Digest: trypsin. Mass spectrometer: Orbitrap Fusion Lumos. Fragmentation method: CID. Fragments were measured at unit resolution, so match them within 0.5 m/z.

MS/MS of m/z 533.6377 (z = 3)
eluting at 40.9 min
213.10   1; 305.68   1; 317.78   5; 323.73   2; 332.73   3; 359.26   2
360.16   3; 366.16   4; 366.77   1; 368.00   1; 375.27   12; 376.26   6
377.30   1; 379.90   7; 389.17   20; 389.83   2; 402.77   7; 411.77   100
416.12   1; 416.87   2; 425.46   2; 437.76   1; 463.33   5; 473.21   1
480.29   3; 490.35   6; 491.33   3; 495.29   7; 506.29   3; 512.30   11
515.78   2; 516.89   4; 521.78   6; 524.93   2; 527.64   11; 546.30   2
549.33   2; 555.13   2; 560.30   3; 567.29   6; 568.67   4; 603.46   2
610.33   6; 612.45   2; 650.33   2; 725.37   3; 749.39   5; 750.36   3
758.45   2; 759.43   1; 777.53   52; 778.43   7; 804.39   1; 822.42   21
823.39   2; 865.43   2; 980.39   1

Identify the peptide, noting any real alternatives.
- [+229.1629]-IHSPIPDM[+15.9949]SK[+229.1629], high

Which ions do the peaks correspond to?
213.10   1 unknown; 305.68   1 unknown; 317.78   5 unknown; 323.73   2 unknown; 332.73   3 b4++; 359.26   2 unknown
360.16   3 unknown; 366.16   4 unknown; 366.77   1 unknown; 368.00   1 unknown; 375.27   12 unknown; 376.26   6 unknown
377.30   1 unknown; 379.90   7 unknown; 389.17   20 b5++; 389.83   2 unknown; 402.77   7 unknown; 411.77   100 y5++
416.12   1 unknown; 416.87   2 unknown; 425.46   2 unknown; 437.76   1 unknown; 463.33   5 y2; 473.21   1 unknown
480.29   3 b2; 490.35   6 unknown; 491.33   3 unknown; 495.29   7 b7++; 506.29   3 unknown; 512.30   11 unknown
515.78   2 unknown; 516.89   4 y7++; 521.78   6 unknown; 524.93   2 unknown; 527.64   11 parent-H2O+++; 546.30   2 unknown
549.33   2 unknown; 555.13   2 unknown; 560.30   3 unknown; 567.29   6 b3; 568.67   4 unknown; 603.46   2 unknown
610.33   6 y3; 612.45   2 b9++; 650.33   2 unknown; 725.37   3 y4; 749.39   5 unknown; 750.36   3 unknown
758.45   2 unknown; 759.43   1 unknown; 777.53   52 b5; 778.43   7 b5 iso1; 804.39   1 unknown; 822.42   21 y5
823.39   2 y5 iso1; 865.43   2 unknown; 980.39   1 unknown

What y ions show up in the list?
y2, y3, y4, y5 and y7.

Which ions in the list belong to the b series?
b2, b3, b4, b5, b7 and b9.